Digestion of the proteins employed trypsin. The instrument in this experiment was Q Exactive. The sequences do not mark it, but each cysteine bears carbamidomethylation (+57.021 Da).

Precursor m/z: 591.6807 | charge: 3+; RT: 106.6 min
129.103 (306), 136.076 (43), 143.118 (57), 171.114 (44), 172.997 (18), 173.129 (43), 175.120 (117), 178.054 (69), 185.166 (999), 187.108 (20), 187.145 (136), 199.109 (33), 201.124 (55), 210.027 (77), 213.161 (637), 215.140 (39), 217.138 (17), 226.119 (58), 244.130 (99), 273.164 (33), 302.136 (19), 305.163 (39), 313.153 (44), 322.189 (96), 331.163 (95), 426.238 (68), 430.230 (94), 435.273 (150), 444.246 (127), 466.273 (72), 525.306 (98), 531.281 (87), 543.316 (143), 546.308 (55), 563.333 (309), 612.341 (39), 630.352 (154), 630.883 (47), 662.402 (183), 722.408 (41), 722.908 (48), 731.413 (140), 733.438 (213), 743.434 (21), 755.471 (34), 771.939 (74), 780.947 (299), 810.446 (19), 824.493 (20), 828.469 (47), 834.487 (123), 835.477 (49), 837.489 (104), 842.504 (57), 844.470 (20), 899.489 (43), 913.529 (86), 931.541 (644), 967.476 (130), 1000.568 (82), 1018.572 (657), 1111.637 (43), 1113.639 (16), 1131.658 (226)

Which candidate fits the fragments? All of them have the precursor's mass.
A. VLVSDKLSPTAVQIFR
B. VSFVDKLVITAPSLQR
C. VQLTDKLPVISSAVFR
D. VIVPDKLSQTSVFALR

Result: A, VLVSDKLSPTAVQIFR.

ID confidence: 99%
Marked peaks:
143.12 → int AV-CO
171.11 → int AV
173.13 → int LS-CO
175.12 → y1
185.17 → a2
187.11 → int VS
199.11 → int PT
201.12 → int LS
213.16 → b2
244.13 → int DK
302.14 → int VSD
305.16 → y2-NH3
313.15 → int SDK-H2O
322.19 → y2
331.16 → int SDK
430.23 → int VSDK
435.27 → y3
444.25 → int SDKL
466.27 → y8++
546.31 → y4-NH3
563.33 → y4
662.40 → y5
722.41 → y13-H2O++
722.91 → y13-H2O++ 13C
731.41 → y13++
733.44 → y6
755.47 → b7
771.94 → y14-H2O++
780.95 → y14++
824.49 → b8-H2O
834.49 → y7
837.49 → y15++
842.50 → b8
913.53 → y8-H2O
931.54 → y8
1000.57 → y9-H2O
1018.57 → y9
1111.64 → b11
1113.64 → y10-H2O
1131.66 → y10